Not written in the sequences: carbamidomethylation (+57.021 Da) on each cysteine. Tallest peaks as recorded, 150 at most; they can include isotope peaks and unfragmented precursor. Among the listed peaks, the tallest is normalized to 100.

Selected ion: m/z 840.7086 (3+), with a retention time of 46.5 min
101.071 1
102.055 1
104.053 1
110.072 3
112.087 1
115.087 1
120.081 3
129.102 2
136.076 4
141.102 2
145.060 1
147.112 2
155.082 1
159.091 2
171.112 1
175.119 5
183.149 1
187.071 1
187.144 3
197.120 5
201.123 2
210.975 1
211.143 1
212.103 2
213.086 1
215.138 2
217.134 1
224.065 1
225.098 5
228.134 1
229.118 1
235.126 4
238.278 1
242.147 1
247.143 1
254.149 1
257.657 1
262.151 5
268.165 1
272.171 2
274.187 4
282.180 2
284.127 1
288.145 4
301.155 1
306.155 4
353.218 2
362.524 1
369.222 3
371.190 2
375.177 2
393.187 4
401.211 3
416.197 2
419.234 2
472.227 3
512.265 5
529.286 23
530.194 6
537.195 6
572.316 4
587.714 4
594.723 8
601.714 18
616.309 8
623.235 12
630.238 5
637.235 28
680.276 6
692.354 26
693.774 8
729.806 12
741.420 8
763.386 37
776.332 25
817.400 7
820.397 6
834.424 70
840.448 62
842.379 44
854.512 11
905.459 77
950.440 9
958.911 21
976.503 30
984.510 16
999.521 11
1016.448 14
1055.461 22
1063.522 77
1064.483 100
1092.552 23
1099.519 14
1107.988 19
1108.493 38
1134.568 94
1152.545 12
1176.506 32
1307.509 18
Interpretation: APHSPDSEVDEAIASAAAAYPAWR with a calcium ion in place of two protons (+37.947 Da) (unlocalised) (highly likely, 90%)
Measured neutral mass: 2519.104 Da
Peak identities: [(175.119, "y1"), (529.286, "y4"), (692.354, "y5"), (763.386, "y6"), (834.424, "y7"), (905.459, "y8"), (976.503, "y9"), (1063.522, "y10"), (1134.568, "y11"), (1107.988, "y21^2"), (1176.506, "y22^2"), (306.155, "b3"), (393.187, "b4"), (537.195, "b10^2"), (601.714, "b11^2"), (637.235, "b12^2"), (693.774, "b13^2"), (512.265, "y4-NH3"), (817.400, "y7-NH3"), (1055.461, "y20-H2O^2"), (288.145, "b3-H2O"), (375.177, "b4-H2O"), (472.227, "b5-H2O"), (141.102, "a2"), (201.123, "int(EV-CO)"), (225.098, "int(HS)"), (229.118, "int(EV)"), (102.055, "E immonium"), (110.072, "H immonium"), (112.087, "R-NH3 immonium"), (136.076, "Y immonium"), (159.091, "W immonium"), (1108.493, "y21^2 isotope")]

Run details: The sample comes from Polytomella sp. SAG 198.80. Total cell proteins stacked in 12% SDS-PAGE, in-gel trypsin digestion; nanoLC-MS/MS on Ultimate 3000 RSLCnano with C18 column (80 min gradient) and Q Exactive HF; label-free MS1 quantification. Experimental condition: strain: SAG 198.80; material: cells; medium: HBP medium with butyrate (1 gC/L); time: exponential growth phase. Proteins were cut into peptides with trypsin. MS used: Q Exactive HF.